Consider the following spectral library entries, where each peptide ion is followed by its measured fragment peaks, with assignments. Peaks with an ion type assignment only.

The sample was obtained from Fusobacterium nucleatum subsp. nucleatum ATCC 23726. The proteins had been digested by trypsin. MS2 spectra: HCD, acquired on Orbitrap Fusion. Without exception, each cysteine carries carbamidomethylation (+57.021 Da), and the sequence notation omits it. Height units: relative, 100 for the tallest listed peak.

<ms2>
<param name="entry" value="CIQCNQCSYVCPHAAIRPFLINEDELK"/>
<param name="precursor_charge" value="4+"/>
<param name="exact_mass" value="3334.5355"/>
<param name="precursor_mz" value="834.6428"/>
<mz>200.140 228.135 235.119 243.109 246.127 251.103 260.197 274.123 275.081 289.097 371.230 389.241 402.181 403.140 411.135 504.268 747.356 779.440 814.958 815.453 883.484 883.988 932.014 1012.029 1012.531 1061.560 1062.065 1143.094 1143.599 1186.608 1187.114 1217.643 1266.628 1267.128</mz>
<abundance>7.8 4.2 7.4 7.1 100.0 4.3 15.7 22.5 6.5 7.6 7.7 6.5 14.9 10.8 5.5 4.7 5.0 5.6 10.5 11.5 7.7 9.7 30.5 15.9 24.7 11.9 17.8 5.4 9.3 6.9 16.5 5.9 4.9 11.3</abundance>
<ann>"int(IN-CO)" "int(IN)" "int(PH)" "int(NQ)" "a2" "int(SY)" "y2" "b2" "int(CN)" "int(QC)" "y3-H2O" "y3" "b3" "int(QCN)" "int(CSY)" "y4" "y6" "y13^2" "y14^2" "y14^2+i" "y15^2" "y15^2+i" "y16^2" "y17^2" "y17^2+i" "y18^2" "y18^2+i" "y19^2" "y19^2+i" "y20^2" "y20^2+i" "y10" "y21^2" "y21^2+i"</ann>
</ms2>
Reliability: very strong, 99%

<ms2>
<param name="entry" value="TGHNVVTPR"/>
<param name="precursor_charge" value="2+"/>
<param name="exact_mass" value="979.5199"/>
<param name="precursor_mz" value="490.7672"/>
<mz>110.071 167.093 175.119 195.088 214.119 252.110 255.146 272.173 278.125 296.136 309.131 356.193 373.220 392.168 403.220 410.178 411.734 455.257 472.288 571.357 667.394 668.376 685.400 822.464</mz>
<abundance>90.2 5.1 14.4 13.2 7.8 21.5 30.8 13.0 14.0 30.8 5.0 9.5 14.4 7.3 11.1 18.6 39.8 4.9 49.0 47.5 4.9 10.8 100.0 5.1</abundance>
<ann>"immonium H" "int(GH-CO)" "y1" "int(GH)" "int(NV)" "int(HN)" "y2-NH3" "y2" "b3-H2O" "b3" "int(GHN)" "y3-NH3" "y3" "b4-H2O" "y7-NH3^2" "b4" "y7^2" "y4-NH3" "y4" "y5" "y6-H2O" "y6-NH3" "y6" "y7"</ann>
</ms2>
Reliability: very strong, 99%